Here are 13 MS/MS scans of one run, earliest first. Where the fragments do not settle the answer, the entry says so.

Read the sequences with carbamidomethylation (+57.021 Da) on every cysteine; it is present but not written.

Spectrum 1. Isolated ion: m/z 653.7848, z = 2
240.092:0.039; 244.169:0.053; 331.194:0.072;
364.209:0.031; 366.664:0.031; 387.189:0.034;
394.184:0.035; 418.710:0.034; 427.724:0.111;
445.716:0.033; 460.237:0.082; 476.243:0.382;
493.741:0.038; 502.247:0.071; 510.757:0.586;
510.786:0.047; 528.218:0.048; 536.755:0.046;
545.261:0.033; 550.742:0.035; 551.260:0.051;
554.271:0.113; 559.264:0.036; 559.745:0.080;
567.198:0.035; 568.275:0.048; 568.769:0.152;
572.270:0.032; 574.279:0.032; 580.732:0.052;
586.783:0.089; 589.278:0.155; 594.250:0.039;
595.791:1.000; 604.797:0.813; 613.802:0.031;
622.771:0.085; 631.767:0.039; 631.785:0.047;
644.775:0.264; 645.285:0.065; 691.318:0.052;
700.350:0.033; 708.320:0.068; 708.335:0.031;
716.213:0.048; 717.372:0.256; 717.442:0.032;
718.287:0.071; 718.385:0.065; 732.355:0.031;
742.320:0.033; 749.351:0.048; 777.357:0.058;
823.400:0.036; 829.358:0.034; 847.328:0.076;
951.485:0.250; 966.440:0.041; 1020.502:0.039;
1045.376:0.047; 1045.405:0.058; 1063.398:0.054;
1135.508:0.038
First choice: TSS[+79.9663]PHKEESPK
Reliability: 99%
Close rivals: none close
Annotated peaks: 604.797 is parent-H3PO4 2+; 510.757 is y9-H3PO4 2+; 476.243 is y8 2+; 644.775 is parent-H2O 2+; 717.372 is y6; 951.485 is y8; 589.278 is y5; 554.271 is y10-H3PO4 2+; 427.724 is y7 2+; 460.237 is y4; 559.745 is y9 2+; 847.328 is b7; 331.194 is y3; 718.287 is b6; 1045.405 is b9-H2O; 1063.398 is b9; 244.169 is y2; 580.732 is b10 2+; 749.351 is b7-H3PO4; 594.250 is y10-H2O 2+; 1020.502 is y9-H3PO4; 550.742 is y9-H2O 2+; 418.710 is y7-H2O 2+; 700.350 is y6-NH3

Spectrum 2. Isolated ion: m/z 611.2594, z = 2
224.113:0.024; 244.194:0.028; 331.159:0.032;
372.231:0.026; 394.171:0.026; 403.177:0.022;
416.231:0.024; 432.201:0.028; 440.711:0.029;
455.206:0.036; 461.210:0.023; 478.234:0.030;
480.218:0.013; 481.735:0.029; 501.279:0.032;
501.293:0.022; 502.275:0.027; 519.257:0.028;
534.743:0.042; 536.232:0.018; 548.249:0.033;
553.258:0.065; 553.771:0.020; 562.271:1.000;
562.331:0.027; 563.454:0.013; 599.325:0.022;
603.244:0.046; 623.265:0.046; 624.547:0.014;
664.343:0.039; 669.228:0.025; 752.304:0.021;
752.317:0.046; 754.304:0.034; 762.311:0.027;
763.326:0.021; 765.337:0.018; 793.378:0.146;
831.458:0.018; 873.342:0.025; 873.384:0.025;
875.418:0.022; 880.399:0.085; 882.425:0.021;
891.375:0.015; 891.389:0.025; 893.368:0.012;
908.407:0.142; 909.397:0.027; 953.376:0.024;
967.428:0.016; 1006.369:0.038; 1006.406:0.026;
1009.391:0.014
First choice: SKDEYEKS[+79.9663]R
Reliability: 99%
Close rivals: none close
Annotated peaks: 562.271 is parent-H3PO4 2+; 793.378 is y6-H3PO4; 908.407 is y7-H3PO4; 880.399 is b7; 623.265 is b5; 664.343 is y5-H3PO4; 1006.369 is y7; 331.159 is b3; 501.279 is y4-H3PO4; 440.711 is b7 2+; 762.311 is y5; 372.231 is y3-H3PO4; 873.342 is y6-H2O; 752.304 is b6; 536.232 is int(KDEY)

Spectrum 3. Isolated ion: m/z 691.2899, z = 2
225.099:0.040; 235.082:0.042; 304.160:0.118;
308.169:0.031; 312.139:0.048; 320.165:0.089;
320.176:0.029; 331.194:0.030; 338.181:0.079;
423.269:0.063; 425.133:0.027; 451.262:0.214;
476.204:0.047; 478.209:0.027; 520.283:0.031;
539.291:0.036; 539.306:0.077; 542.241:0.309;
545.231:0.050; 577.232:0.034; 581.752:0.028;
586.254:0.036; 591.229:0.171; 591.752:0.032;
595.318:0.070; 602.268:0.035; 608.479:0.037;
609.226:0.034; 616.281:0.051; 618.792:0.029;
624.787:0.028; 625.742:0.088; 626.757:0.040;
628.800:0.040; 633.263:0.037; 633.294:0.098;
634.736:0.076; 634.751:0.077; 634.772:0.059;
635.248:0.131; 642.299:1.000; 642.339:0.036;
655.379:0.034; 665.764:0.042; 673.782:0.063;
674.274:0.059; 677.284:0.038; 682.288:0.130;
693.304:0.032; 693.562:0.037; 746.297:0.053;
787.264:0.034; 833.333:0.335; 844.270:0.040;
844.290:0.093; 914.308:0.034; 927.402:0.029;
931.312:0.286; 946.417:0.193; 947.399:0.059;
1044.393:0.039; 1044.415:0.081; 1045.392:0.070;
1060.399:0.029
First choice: ISHLSGSGS[+79.9663]GDER
Reliability: 85%
Close rivals: ISHLSGS[+79.9663]GSGDER (10%)
The doubt is over which residue is modified.
Annotated peaks, assuming the first: 642.299 is parent-H3PO4 2+; 833.333 is y9-H3PO4; 542.241 is y11-H3PO4 2+; 931.312 is y9; 451.262 is b4; 946.417 is y10-H3PO4; 591.229 is y11 2+; 682.288 is parent-H2O 2+; 304.160 is y2; 844.290 is y8; 625.742 is y12-H2O 2+; 338.181 is b3; 634.751 is y12 2+; 595.318 is b6; 423.269 is a4; 746.297 is y8-H3PO4; 545.231 is y5-H3PO4; 476.204 is y4; 225.099 is int(SH); 1044.393 is y10; 787.264 is y7; 520.283 is b5-H2O; 320.176 is b3-H2O; 1060.399 is b11-H2O

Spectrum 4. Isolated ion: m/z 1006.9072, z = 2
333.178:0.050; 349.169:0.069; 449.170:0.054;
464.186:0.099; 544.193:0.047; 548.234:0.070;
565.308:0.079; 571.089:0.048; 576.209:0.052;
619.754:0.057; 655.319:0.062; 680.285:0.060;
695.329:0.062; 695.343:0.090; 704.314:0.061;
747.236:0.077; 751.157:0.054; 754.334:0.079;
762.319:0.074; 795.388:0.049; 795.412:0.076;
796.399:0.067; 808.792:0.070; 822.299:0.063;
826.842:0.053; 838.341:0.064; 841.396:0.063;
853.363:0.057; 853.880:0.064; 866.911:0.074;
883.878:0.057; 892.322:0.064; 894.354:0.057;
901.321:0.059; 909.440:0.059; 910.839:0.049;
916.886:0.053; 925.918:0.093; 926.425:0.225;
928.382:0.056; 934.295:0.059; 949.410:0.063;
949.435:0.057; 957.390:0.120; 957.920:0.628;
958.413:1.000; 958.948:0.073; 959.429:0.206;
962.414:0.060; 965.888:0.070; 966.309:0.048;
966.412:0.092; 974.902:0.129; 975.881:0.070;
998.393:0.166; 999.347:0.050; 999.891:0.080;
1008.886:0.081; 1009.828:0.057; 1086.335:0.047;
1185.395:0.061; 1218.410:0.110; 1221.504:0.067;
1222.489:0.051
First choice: LKEGHETPM[+15.9949]DIDS[+79.9663]DDSK
Reliability: 45%
Close rivals: LKEGHET[+79.9663]PM[+15.9949]DIDSDDSK (35%); LKEGHETPM[+15.9949]DIDSDDS[+79.9663]K (10%)
The doubt is over which residue is modified.
Annotated peaks, assuming the first: 957.920 is parent-H3PO4 2+; 998.393 is parent-NH3 2+; 1218.410 is y10; 565.308 is b5; 349.169 is y3; 1221.504 is y11-H3PO4; 795.388 is b7

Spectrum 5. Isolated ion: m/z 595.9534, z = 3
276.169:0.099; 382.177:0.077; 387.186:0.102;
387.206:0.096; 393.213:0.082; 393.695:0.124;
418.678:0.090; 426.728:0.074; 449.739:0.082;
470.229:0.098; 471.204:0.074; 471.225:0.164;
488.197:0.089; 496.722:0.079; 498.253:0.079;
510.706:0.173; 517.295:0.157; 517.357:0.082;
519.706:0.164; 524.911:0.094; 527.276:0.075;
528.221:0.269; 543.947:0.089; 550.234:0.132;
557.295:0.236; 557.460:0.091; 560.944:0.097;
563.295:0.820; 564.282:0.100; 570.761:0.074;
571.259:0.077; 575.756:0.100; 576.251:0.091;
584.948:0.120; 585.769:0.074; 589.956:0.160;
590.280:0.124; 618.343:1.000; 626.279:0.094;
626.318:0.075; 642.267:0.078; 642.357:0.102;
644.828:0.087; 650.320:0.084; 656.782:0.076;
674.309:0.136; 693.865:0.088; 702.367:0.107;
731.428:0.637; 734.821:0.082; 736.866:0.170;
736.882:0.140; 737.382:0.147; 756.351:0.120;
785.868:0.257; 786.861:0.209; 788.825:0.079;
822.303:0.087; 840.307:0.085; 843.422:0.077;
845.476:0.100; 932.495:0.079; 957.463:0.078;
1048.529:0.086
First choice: SKS[+79.9663]VKEDSNLTLQEK
Reliability: 95%
Close rivals: none close
Annotated peaks: 618.343 is y5; 563.295 is parent-H3PO4 3+; 731.428 is y6; 528.221 is b9 2+; 785.868 is y13 2+; 519.706 is b9-NH3 2+; 589.956 is parent-H2O 3+; 517.295 is y4; 737.382 is y13-H3PO4 2+ iso1; 736.882 is y13-H3PO4 2+; 590.280 is parent-NH3 3+; 702.367 is y12 2+; 387.186 is y3-NH3; 575.756 is b10-H2O 2+; 845.476 is y7; 626.279 is b11-H2O 2+; 576.251 is b10-NH3 2+; 418.678 is b7-H2O 2+; 693.865 is y12-NH3 2+; 932.495 is y8; 957.463 is b9-H3PO4; 843.422 is b8-H3PO4; 471.204 is b8 2+

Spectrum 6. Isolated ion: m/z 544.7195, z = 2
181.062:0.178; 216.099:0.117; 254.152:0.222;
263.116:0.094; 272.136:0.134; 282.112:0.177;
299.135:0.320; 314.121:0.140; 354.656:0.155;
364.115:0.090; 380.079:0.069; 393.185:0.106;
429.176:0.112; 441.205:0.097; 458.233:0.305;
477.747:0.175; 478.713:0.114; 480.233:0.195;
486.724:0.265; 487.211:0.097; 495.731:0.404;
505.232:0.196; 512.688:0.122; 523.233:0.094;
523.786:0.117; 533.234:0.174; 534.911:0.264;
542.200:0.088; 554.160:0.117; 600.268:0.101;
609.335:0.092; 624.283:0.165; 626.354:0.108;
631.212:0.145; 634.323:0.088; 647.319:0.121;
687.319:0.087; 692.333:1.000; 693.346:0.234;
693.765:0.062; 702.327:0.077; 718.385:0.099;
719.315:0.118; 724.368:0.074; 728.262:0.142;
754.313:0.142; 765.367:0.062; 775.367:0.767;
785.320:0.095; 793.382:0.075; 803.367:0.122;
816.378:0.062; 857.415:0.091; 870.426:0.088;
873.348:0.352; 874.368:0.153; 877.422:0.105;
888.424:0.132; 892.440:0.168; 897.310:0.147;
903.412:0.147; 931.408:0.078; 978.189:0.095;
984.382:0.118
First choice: SQT[+79.9663]FSPGER
Reliability: 95%
Close rivals: none close
Annotated peaks: 692.333 is y6; 775.367 is y7-H3PO4; 495.731 is parent-H3PO4 2+; 873.348 is y7; 299.135 is b3-H3PO4; 458.233 is y4; 533.234 is b5-H3PO4; 897.310 is b8-NH3; 631.212 is b5; 728.262 is b6; 984.382 is y8-NH3; 216.099 is b2; 441.205 is y4-NH3; 380.079 is b3-NH3

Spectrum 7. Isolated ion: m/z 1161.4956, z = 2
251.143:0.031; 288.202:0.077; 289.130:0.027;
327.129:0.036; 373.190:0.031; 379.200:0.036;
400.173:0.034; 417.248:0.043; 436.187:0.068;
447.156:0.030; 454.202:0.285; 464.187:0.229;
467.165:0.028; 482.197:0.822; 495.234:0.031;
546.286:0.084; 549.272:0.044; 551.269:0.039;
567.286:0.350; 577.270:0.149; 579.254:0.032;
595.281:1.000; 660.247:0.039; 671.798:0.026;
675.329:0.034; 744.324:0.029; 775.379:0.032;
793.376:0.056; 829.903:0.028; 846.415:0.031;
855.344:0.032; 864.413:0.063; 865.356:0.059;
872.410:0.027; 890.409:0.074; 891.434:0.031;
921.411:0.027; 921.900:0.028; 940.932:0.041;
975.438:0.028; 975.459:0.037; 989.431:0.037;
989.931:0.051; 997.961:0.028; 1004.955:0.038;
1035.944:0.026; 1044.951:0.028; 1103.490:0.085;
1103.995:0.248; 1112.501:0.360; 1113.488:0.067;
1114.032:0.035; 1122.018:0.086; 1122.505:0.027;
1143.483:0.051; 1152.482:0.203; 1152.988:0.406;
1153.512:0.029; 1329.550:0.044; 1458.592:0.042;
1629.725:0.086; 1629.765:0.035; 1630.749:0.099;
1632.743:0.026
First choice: ESQHIPTAEGASGS[+79.9663]NTEEEIR
Reliability: 50%
Close rivals: ESQHIPTAEGAS[+79.9663]GSNTEEEIR (40%); ESQHIPTAEGASGSNT[+79.9663]EEEIR (10%)
The doubt is over which residue is modified.
Annotated peaks, assuming the first: 595.281 is b5; 482.197 is b4; 1152.988 is parent-NH3 2+; 1112.501 is parent-H3PO4 2+; 567.286 is a5; 454.202 is a4; 464.187 is b4-H2O; 1152.482 is parent-H2O 2+; 577.270 is b5-H2O; 1629.725 is y16-H3PO4; 1103.490 is b11-H2O; 546.286 is y4; 288.202 is y2; 890.409 is y7; 864.413 is b8; 793.376 is b7; 989.931 is y18 2+ iso1; 1329.550 is y12; 417.248 is y3; 1458.592 is y13; 975.459 is b9-H2O; 989.431 is y18 2+; 327.129 is b3-H2O; 675.329 is y5; 775.379 is b7-H2O; 855.344 is y16-H2O 2+; 846.415 is b8-H2O; 1044.951 is y19-NH3 2+; 872.410 is y7-H2O

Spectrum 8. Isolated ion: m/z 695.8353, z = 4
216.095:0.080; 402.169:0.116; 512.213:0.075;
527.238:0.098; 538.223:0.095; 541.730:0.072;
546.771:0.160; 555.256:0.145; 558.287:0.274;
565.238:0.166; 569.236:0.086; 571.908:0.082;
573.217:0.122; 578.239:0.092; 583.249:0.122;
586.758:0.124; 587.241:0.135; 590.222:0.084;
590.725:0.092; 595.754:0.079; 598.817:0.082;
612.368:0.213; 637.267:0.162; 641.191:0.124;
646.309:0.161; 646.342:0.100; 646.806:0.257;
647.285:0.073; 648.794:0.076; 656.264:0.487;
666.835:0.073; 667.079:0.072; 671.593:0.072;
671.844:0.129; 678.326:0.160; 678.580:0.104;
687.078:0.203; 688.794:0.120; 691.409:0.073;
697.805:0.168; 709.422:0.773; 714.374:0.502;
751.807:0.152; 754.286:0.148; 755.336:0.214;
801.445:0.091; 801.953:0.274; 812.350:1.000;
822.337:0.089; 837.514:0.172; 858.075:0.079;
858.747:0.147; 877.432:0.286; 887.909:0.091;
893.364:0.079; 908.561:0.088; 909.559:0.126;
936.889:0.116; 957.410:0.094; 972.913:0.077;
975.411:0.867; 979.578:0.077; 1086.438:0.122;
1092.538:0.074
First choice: AHGCFPEGRS[+79.9663]PPGAAASAAAKPPPLSAK
Reliability: 85%
Close rivals: none close
Annotated peaks: 709.422 is y7; 612.368 is y6; 837.514 is y8; 573.217 is b5; 936.889 is b19 2+; 590.725 is b10 2+ iso1; 801.445 is y18 2+; 887.909 is b19-H3PO4 2+; 822.337 is b16 2+; 908.561 is y9; 590.222 is b10 2+; 858.075 is y26 3+; 979.578 is y10; 691.409 is y7-H2O

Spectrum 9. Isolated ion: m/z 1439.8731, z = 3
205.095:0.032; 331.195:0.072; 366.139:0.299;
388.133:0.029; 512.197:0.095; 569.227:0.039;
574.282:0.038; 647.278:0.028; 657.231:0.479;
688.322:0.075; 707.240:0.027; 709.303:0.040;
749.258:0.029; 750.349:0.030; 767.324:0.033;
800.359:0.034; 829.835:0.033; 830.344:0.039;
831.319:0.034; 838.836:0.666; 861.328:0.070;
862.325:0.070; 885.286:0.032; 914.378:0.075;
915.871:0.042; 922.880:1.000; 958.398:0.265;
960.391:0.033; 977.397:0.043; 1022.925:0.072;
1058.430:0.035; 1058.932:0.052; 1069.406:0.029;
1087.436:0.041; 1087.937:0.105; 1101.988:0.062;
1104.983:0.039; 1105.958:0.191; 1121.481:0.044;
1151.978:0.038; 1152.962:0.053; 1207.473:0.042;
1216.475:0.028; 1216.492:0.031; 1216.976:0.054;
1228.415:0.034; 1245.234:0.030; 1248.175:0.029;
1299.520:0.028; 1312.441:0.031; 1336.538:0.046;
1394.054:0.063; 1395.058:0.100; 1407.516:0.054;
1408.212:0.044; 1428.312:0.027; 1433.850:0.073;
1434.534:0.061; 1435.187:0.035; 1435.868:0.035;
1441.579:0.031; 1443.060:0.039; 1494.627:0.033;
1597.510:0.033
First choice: WVEDSDES[+79.9663]GDTDDPEEEEEEAPAPNEEETCENNESPK
Reliability: 50%
Close rivals: WVEDSDESGDT[+79.9663]DDPEEEEEEAPAPNEEETCENNESPK (30%); WVEDS[+79.9663]DESGDTDDPEEEEEEAPAPNEEETCENNESPK (10%)
The doubt is over which residue is modified.
Annotated peaks, assuming the first: 922.880 is y16 2+; 838.836 is y14 2+; 958.398 is y17 2+; 1087.937 is y19 2+ iso1; 914.378 is y16-NH3 2+; 688.322 is y6; 1433.850 is parent-H2O 3+; 1022.925 is y18 2+; 331.195 is y3; 862.325 is b7 iso1; 861.328 is b7; 1394.054 is y24 2+; 1336.538 is y11; 977.397 is y8; 1207.473 is y10; 1087.436 is y19 2+; 1443.060 is y25-NH3 2+; 830.344 is y14-H2O 2+ iso1; 1151.978 is y20 2+; 574.282 is y5; 829.835 is y14-H2O 2+; 960.391 is y8-NH3; 1216.492 is y21 2+; 388.133 is int(EEE)

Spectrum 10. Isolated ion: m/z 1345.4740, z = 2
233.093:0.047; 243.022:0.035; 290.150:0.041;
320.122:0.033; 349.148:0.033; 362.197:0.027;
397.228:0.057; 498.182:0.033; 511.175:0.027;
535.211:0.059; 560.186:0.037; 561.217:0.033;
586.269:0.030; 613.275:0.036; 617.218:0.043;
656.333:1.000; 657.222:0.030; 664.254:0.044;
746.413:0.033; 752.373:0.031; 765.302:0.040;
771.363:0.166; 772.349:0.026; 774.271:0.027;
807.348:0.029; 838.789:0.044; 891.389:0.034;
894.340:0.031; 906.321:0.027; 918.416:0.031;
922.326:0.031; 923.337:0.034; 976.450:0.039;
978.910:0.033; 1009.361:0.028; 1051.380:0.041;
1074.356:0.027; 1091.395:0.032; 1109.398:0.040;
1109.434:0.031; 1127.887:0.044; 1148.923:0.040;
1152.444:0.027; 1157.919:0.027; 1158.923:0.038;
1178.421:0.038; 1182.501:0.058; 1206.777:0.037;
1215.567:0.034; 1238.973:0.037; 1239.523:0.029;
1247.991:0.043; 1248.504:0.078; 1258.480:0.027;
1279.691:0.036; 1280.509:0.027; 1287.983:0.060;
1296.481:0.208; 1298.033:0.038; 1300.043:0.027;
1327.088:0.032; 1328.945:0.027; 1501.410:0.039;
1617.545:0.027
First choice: NYAGEEEEEGS[+79.9663]GSS[+79.9663]EGFDPPATDR
Reliability: 35%
Close rivals: NYAGEEEEEGSGS[+79.9663]S[+79.9663]EGFDPPATDR (35%); NYAGEEEEEGS[+79.9663]GS[+79.9663]SEGFDPPATDR (20%)
The doubt is over which residue is modified.
Annotated peaks, assuming the first: 656.333 is y6; 1296.481 is parent-H3PO4 2+; 771.363 is y7; 535.211 is b5; 664.254 is b6; 290.150 is y2; 1051.380 is b9; 923.337 is b8 iso1; 349.148 is b3; 320.122 is int(GFD); 918.416 is y8; 894.340 is a8; 922.326 is b8; 1157.919 is y22-H3PO4 2+

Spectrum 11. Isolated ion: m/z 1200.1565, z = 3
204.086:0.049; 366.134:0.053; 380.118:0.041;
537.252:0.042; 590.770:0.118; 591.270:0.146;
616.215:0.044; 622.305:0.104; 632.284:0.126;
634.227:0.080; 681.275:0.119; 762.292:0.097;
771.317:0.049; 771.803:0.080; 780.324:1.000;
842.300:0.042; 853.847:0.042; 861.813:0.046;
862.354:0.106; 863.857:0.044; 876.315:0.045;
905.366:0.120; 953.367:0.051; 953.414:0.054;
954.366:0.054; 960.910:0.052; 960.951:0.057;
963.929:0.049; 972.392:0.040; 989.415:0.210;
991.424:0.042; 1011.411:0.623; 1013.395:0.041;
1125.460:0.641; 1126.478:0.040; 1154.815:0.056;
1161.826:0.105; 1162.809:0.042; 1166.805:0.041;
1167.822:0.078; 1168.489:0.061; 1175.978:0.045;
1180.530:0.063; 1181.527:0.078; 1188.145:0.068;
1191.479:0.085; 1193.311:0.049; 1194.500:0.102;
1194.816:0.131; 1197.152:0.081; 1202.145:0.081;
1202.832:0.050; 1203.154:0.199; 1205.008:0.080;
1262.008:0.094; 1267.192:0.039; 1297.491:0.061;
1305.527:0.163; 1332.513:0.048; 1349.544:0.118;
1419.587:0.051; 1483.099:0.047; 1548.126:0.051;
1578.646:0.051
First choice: SNDSTEQNLSDGTPMPDSYPTT[+79.9663]PSSTDAATSESK
Reliability: 80%
Close rivals: SNDSTEQNLSDGTPMPDSY[+79.9663]PTTPSSTDAATSESK (5%)
The doubt is over which residue is modified.
Annotated peaks, assuming the first: 780.324 is y15 2+; 1125.460 is y21 2+; 1011.411 is y19 2+; 989.415 is b9; 1305.527 is y25 2+; 591.270 is y12 2+ iso1; 632.284 is y13-H3PO4 2+; 905.366 is y17 2+; 681.275 is y13 2+; 590.770 is y12 2+; 1349.544 is b13; 622.305 is y6; 762.292 is b7; 1262.008 is y24 2+; 1191.479 is b11; 771.803 is y15-NH3 2+; 634.227 is b6; 1181.527 is y12 iso1; 1180.530 is y12; 954.366 is y18-NH3 2+; 771.317 is y15-H2O 2+; 1332.513 is b13-NH3; 1483.099 is y28 2+; 1175.978 is y22 2+; 616.215 is b6-H2O; 380.118 is int(PTT[+79.9663]); 972.392 is b9-NH3

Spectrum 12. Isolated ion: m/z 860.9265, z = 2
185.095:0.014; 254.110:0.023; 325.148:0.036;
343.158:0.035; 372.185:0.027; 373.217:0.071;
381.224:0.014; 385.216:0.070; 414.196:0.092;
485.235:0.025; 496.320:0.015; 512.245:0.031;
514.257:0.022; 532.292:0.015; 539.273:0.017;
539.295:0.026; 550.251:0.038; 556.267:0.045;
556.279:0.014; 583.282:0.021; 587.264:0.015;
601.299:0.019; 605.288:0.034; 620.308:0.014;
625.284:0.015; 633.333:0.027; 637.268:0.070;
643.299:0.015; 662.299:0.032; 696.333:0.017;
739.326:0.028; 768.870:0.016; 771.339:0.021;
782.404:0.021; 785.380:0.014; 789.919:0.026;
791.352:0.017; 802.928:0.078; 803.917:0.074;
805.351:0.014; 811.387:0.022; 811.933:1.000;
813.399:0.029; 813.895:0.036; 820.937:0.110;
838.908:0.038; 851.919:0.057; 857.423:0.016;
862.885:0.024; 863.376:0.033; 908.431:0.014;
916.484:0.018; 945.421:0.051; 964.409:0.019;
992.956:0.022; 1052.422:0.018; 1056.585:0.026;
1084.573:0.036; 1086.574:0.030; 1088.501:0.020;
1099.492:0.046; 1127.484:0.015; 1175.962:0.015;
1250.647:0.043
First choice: RIDFTPVSPAPS[+79.9663]PTR
Reliability: 90%
Close rivals: none close
Annotated peaks: 811.933 is parent-H3PO4 2+; 373.217 is y3; 637.268 is y5; 385.216 is b3; 851.919 is parent-H2O 2+; 1250.647 is b12-H3PO4; 1084.573 is b10; 633.333 is b5; 539.295 is y5-H3PO4; 1056.585 is a10; 1088.501 is y10; 916.484 is b8; 805.351 is y7

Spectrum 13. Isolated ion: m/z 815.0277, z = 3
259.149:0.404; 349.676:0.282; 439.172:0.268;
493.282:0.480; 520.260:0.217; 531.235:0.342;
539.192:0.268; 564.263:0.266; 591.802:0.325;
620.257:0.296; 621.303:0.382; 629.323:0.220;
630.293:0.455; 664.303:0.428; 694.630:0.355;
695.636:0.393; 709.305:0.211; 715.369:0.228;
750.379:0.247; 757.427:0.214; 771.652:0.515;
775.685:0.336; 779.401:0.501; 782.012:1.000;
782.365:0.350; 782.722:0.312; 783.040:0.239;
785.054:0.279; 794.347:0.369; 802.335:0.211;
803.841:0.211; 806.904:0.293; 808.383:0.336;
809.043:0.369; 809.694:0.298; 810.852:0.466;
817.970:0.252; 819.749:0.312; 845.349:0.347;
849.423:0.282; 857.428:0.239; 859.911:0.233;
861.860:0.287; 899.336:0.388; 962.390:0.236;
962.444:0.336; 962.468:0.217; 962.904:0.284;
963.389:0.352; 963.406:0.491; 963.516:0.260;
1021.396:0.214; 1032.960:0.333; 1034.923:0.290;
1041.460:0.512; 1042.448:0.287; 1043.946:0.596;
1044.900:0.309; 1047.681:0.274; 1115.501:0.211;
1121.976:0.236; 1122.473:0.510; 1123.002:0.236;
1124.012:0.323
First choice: VTGVYELSLCHVADAGS[+79.9663]PGM[+15.9949]QR
Reliability: 90%
Close rivals: none close
Annotated peaks: 1043.946 is y18 2+; 1122.473 is y20 2+ iso1; 630.293 is b11 2+; 899.336 is y8; 621.303 is b11-H2O 2+; 809.043 is parent-H2O 3+; 782.365 is parent-H3PO4 3+; 808.383 is b15 2+; 1034.923 is y18-H2O 2+; 849.423 is b8; 962.390 is y17 2+; 1121.976 is y20 2+; 715.369 is b13 2+; 1021.396 is y10-CH4SO

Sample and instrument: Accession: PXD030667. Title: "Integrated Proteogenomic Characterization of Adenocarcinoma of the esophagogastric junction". Taxon: Homo sapiens. The protease used was trypsin. Spectra were acquired on autoflex.